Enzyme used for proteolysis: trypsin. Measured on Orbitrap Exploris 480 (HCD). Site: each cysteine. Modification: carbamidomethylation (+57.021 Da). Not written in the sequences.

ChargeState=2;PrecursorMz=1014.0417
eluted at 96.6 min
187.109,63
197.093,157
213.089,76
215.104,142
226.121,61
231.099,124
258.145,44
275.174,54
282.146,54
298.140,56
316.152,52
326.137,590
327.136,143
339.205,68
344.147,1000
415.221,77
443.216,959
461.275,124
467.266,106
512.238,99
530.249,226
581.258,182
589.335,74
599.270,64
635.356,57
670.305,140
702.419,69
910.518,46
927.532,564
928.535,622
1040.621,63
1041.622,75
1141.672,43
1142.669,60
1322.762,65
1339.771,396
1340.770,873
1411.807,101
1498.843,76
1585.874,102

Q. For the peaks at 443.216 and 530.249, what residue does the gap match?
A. Observed difference: 87.033. Matching residue: serine (S). Residue mass: 87.032.

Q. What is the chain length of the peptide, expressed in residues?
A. A total of 19 residues.

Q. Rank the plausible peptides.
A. [+42.0106]-ATEVSSAPTTLPQLQSVQK
Est. probability: 0.99

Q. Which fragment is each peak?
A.
* 187.109 = a2
* 197.093 = b2-H2O
* 213.089 = internal TE-H2O
* 215.104 = b2
* 226.121 = internal PQ
* 231.099 = internal TE
* 258.145 = y2-NH3
* 275.174 = y2
* 316.152 = a3
* 326.137 = b3-H2O
* 339.205 = internal LPQ
* 344.147 = b3
* 415.221 = a4
* 443.216 = b4
* 461.275 = y4
* 467.266 = internal PQLQ
* 512.238 = b5-H2O
* 530.249 = b5
* 589.335 = y5
* 599.270 = b6-H2O
* 670.305 = b7-H2O
* 702.419 = y6
* 927.532 = y8
* 928.535 = y8 isotope
* 1040.621 = y9
* 1041.622 = y9 isotope
* 1141.672 = y10
* 1142.669 = y10 isotope
* 1339.771 = y12